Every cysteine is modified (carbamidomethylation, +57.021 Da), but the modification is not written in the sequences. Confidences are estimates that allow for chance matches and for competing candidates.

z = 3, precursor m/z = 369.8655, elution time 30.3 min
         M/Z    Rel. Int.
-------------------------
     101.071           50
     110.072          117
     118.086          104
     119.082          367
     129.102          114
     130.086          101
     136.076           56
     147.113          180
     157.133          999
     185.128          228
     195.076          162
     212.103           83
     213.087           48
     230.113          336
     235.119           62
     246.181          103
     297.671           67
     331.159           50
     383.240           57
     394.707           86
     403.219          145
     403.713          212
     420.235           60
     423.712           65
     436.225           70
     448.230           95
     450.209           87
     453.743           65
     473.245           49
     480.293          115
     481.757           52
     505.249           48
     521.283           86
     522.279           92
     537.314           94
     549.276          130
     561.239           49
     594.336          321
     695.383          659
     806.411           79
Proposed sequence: RYQGKEEVV (90%)
Formula: C48H78N14O16; Theoretical neutral mass: 1106.5720 Da; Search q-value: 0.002; Organism: Mus musculus; Precursor neutral mass: 1106.575 Da
Ion assignments: imm Q (101.07), y1 (118.09), imm Y (136.08), y7^2 (394.71), a3 (420.24), b3 (448.23), b4 (505.25)
Likely interfering peptide: ALTQTGGPHVK, charge 3, m/z 370.21; its peaks: y1 (147.11), b2 (185.13), y2 (246.18), y3 (383.24), y4 (480.29), y5 (537.31), y6 (594.34), y7 (695.38)

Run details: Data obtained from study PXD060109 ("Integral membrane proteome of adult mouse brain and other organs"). Taxon: Mus musculus. Sample conditions: genotype: wild type; material: bladder; extract: integral membrane fraction (carbonate-extracted); time: adult. The protease used was trypsin.